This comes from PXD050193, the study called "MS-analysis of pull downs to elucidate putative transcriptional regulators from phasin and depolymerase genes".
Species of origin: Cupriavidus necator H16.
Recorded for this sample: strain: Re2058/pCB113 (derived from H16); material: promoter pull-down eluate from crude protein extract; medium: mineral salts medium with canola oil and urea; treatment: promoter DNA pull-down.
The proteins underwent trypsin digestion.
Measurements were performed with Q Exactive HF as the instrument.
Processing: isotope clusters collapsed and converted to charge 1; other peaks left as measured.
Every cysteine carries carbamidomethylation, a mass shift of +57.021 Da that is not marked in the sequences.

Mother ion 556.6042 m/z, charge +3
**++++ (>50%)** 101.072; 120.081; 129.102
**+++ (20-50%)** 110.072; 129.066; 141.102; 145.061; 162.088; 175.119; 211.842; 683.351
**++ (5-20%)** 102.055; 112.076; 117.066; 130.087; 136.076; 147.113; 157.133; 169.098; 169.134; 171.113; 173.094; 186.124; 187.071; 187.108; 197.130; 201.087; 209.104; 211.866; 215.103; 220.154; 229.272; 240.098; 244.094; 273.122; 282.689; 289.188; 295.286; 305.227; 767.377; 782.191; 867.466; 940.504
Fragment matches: 101.07 imm(Q); 110.07 imm(H); 117.07 a2; 129.10 y1-H2O; 130.09 y1-NH3; 145.06 b2; 147.11 y1; 273.12 b3; 289.19 y3; 683.35 y7; 867.47 y9
Peptide candidates:
1. SGQQDVDAALDAAHAAK (prob. 0.90)
Mass error: -0.2 ppm
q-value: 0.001
From protein: Acetaldehyde dehydrogenase 2 (acoD, P46368)
Location: 53-69
Protein's organism: Cupriavidus necator
Neutral mass: 1666.791 Da
Residues whose order the peaks leave open: S1-G2, Q4-A8, A9-L10, D11-H14